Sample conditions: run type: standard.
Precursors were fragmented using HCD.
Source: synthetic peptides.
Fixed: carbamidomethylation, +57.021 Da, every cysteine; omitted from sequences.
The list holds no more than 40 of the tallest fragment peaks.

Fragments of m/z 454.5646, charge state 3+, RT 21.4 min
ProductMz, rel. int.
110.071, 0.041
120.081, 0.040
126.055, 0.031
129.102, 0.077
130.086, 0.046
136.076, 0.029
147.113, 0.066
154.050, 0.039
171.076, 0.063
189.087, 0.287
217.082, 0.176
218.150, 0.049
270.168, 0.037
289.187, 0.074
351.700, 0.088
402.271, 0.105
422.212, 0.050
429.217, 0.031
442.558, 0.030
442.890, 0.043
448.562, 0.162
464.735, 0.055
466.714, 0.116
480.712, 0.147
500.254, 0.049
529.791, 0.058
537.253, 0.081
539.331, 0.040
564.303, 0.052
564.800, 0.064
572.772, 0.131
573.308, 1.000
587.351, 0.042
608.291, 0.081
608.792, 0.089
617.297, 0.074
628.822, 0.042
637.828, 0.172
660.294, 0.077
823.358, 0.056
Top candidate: SESAREYHLAAK [firm]
Mods: none
Elemental formula: C58H92N18O20
Monoisotopic mass: 1360.6735 Da
Error: -1.1 ppm
Matched intensity: 83%
Cleavages seen: 9 of 11
Measured neutral mass: 1360.672 Da
Fragment assignments: 110.07 = imm. H, 129.10 = y1-18, 130.09 = y1-17, 136.08 = imm. Y, 147.11 = y1, 189.09 = a2, 217.08 = b2, 218.15 = y2, 270.17 = y5(2+), 289.19 = y3, 351.70 = y6(2+), 402.27 = y4, 448.56 = prec-18(3+), 480.71 = b8(2+), 529.79 = y9(2+), 537.25 = b9(2+), 539.33 = y5, 564.30 = y10-18(2+), 564.80 = y10-18(2+) M+1, 572.77 = b10(2+), 573.31 = y10(2+), 608.29 = b11(2+), 608.79 = b11(2+) M+1, 628.82 = y11-18(2+), 637.83 = y11(2+), 660.29 = b6, 823.36 = b7